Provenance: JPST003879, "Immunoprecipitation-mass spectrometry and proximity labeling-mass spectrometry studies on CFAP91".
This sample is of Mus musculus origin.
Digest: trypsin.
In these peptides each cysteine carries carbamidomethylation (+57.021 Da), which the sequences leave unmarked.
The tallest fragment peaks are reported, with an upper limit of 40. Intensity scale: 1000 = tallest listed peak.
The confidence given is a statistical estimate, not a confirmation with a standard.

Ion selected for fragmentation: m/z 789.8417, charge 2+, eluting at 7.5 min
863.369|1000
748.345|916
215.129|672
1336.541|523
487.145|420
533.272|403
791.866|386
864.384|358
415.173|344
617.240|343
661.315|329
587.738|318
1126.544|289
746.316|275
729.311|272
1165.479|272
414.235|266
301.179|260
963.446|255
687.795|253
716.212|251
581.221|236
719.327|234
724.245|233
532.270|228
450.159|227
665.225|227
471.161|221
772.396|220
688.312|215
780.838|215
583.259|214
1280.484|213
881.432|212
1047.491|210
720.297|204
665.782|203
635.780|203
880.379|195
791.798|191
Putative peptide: LEGDSDVDSELEDR
Confidence in the match: 90%
Calculated mass: 1577.6693 Da | Matched intensity: 28% | Bond coverage: 6 of 13 | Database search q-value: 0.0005 | Protein match: Unconventional myosin-XVIIIa (Myo18a, Q9JMH9) | Location: 1962-1975 | Observed mass: 1577.669 Da | Residues whose order the peaks leave open: L1-E2, G3-D6, L11-R14
Fragment ions: {"532.270": "y(4)", "617.240": "b(6)", "661.315": "y(5)", "748.345": "y(6)", "780.838": "parent-18^2", "863.369": "y(7)", "1336.541": "y(12)"}